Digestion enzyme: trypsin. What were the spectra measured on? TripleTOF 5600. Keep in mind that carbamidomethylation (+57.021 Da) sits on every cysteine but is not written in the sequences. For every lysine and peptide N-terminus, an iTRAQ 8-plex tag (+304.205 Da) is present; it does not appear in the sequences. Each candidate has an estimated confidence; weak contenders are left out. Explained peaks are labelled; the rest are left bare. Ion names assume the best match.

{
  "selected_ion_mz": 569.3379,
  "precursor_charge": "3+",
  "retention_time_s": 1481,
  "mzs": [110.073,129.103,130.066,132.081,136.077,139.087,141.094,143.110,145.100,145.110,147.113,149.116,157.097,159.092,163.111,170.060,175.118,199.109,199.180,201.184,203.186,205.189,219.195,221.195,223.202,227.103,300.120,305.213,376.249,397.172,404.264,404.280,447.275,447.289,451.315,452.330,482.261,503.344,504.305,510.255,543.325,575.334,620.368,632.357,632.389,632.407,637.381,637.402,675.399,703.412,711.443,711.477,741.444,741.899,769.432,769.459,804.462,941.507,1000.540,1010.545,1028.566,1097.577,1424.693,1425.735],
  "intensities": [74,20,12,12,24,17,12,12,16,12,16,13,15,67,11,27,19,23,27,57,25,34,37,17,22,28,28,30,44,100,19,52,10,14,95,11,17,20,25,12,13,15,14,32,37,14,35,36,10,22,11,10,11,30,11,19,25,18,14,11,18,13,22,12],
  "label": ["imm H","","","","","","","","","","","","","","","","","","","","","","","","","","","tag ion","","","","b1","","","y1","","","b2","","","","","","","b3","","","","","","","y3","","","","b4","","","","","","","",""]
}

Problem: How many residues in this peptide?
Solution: 9 residues in total.

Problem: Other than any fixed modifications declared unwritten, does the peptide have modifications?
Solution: No.

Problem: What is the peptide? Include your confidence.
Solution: VVEHPEFLK
Confidence: firm

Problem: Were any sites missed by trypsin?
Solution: Zero.